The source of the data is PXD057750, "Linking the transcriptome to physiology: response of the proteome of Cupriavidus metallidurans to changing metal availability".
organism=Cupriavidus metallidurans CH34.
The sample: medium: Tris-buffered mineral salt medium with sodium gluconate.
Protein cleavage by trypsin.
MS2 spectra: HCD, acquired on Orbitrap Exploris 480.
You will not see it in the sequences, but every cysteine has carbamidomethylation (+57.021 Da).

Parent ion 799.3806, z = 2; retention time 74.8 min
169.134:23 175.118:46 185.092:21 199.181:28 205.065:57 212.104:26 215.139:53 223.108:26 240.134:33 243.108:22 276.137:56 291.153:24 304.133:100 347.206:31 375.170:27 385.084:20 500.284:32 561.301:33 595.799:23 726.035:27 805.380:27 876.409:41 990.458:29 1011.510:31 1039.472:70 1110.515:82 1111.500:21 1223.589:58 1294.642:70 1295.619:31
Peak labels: y1 = 175.118, b2 = 205.065, b3-CH4SO = 240.134, a3 = 276.137, b3 = 304.133, y3 = 347.206, b4 = 375.170, y5 = 561.301, y7 = 805.380, y8 = 876.409, y9 = 1039.472, y10 = 1110.515, y11 = 1223.589, y12 = 1294.642
Suggested sequence: M[Oxidation]GVALAYAEDVDTAR
Estimated confidence: firm, 99%
Formula: C67H108N18O25S
Precursor error: +0.8 ppm
Intensity explained: 63%
Cleavages seen: 10 of 14
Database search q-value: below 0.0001
Measured neutral mass: 1596.747 Da
Order not fixed by the main ion series: M1-G2, E9-D10, V11-D12, T13-A14